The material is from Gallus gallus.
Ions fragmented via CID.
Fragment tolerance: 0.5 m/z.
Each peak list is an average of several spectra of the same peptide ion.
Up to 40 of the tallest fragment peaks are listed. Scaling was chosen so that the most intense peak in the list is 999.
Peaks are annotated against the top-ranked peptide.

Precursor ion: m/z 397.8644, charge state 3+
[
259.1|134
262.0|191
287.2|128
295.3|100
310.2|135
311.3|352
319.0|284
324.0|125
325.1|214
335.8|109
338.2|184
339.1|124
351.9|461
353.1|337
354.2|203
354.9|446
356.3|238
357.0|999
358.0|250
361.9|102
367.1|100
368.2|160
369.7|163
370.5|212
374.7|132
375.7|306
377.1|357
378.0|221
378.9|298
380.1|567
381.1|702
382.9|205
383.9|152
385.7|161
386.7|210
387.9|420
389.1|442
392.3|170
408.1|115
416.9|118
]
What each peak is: 262.0 y2 +SR; 319.0 y3 +G; 310.2 y7^2+; 287.2 b6^2+; 351.9 b7^2+ +E; 380.1 b8^2+ +G
Putative peptide: M(+15.99)ALALGEGGGGSR
Chance of being right: 90%
Modified residues: oxidation on M1
Share of listed intensity explained: 17%
From protein: Exocyst complex component 8 (EXOC8, Q5ZJ43)
Species: Gallus gallus
Order taken from the database: M1-G6, S12-R13